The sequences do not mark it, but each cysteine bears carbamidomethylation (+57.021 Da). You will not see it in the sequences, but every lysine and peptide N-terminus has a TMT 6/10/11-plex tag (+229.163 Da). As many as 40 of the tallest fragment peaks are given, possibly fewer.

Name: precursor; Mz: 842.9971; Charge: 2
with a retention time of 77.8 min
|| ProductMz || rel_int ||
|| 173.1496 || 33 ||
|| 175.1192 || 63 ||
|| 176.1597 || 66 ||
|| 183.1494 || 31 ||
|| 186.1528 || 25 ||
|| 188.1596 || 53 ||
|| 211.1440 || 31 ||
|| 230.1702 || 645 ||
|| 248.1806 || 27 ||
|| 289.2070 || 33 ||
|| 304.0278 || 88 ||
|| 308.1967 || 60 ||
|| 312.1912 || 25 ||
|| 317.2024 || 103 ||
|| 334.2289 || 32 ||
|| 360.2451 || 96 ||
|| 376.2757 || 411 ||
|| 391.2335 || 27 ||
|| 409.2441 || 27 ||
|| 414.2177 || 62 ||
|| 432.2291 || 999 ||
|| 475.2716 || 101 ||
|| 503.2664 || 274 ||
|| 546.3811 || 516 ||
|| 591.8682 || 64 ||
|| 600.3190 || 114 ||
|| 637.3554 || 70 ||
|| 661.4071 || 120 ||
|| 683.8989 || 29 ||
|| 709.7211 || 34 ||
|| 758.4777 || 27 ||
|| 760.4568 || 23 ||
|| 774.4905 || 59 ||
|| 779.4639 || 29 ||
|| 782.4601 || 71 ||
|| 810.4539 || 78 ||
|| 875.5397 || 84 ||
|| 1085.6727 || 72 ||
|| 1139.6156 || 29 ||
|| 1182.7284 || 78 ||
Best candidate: SDAPPLTLDGIK (99%)
Formula: C70[13C]8H131N15[15N]2O23 | Theoretical neutral mass: 1683.9813 Da | Precursor error: -1.0 ppm | Bond coverage: 9 of 11 | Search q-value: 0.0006 | Organism: Mus musculus | Neutral mass: 1683.980 Da | Order taken from the database: P5-L6, G10-I11
Marked peaks: 183.1494 [int PL-CO]; 211.1440 [int PL]; 230.1702 [whole tag]; 289.2070 [a1+]; 308.1967 [int PPL]; 312.1912 [int PLT]; 317.2024 [b1+]; 376.2757 [y1+]; 409.2441 [int PPLT]; 414.2177 [b2-H2O+]; 432.2291 [b2+]; 475.2716 [a3+]; 503.2664 [b3+]; 546.3811 [y3+]; 591.8682 [y9++]; 600.3190 [b4+]; 637.3554 [int PPLTLD]; 661.4071 [y4+]; 774.4905 [y5+]; 782.4601 [a6+]; 810.4539 [b6+]; 875.5397 [y6+]; 1085.6727 [y8+]; 1139.6156 [b9+]; 1182.7284 [y9+]

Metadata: The analysed material came from Mus musculus. Proteins were cut into peptides with trypsin. The experiment used Q Exactive HF as its mass spectrometer.